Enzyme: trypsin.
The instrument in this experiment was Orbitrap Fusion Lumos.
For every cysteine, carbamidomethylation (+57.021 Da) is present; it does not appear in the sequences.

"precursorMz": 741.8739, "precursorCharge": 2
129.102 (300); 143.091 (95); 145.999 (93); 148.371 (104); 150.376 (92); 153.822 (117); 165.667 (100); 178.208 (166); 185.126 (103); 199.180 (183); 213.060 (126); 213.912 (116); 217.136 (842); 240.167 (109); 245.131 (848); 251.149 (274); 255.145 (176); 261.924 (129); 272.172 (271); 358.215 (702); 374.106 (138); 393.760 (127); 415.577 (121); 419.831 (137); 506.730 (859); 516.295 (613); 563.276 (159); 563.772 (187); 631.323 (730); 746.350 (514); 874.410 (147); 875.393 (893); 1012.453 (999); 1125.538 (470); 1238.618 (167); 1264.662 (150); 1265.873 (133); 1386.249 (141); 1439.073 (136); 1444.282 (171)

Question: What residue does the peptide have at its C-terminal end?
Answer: Arginine, written R.

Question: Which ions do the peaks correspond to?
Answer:
mz,ion
217.136,a2
245.131,b2
251.149,internal LH
255.145,y2-NH3
272.172,y2
358.215,b3
506.730,y8(2+)
516.295,y4
563.276,y9(2+)
631.323,y5
746.350,y6
875.393,y7
1012.453,y8
1125.538,y9
1238.618,y10

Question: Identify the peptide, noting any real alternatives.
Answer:
* MLILHEN[+0.9840]DLMPR, 99%